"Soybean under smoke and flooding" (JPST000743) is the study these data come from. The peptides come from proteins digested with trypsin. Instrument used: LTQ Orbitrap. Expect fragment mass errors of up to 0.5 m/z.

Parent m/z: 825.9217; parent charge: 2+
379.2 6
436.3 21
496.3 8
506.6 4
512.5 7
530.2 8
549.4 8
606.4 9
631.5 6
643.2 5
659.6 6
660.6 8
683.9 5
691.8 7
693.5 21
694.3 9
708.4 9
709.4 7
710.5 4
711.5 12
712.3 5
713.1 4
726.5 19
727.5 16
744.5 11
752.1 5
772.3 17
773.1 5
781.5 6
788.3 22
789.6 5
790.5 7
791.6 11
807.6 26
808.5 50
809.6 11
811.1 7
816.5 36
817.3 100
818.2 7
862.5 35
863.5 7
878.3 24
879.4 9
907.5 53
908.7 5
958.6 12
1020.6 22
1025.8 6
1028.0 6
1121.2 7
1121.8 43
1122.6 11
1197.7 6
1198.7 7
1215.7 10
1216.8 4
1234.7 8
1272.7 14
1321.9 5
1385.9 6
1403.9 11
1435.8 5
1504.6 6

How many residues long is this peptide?
Residues: 16.

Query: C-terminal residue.
Lysine [K].

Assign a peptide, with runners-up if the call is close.
TNNSLTIVDSGIGMTK [99%]

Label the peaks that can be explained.
prec-H2O++ 817.3, y9+ 907.5, y8+ 808.5, y11+ 1121.8, y10+ 1020.6, y4+ 436.3, y7+ 693.5, b7-H2O+ 726.5, b13+ 1272.7, b9+ 958.6, y11+ 13C 1122.6, b14+ 1403.9, b7+ 744.5, y8+ 13C 809.6, b12+ 1215.7, y6+ 606.4, y7+ 13C 694.3, y12+ 1234.7, y5+ 549.4, b5+ 530.2, b12-NH3+ 1198.7, y8-H2O+ 790.5, b6+ 631.5, b12-H2O+ 1197.7, b14-H2O+ 1385.9, y3+ 379.2, y14+ 1435.8, y9+ 13C 908.7, y13+ 1321.9

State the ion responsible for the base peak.
The ion prec-H2O++ accounts for m/z 817.3: the whole peptide after loss of water.

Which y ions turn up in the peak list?
y3, y4, y5, y6, y7, y8, y9, y10, y11, y12, y13 and y14.

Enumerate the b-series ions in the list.
b5, b6, b7, b9, b12, b13 and b14.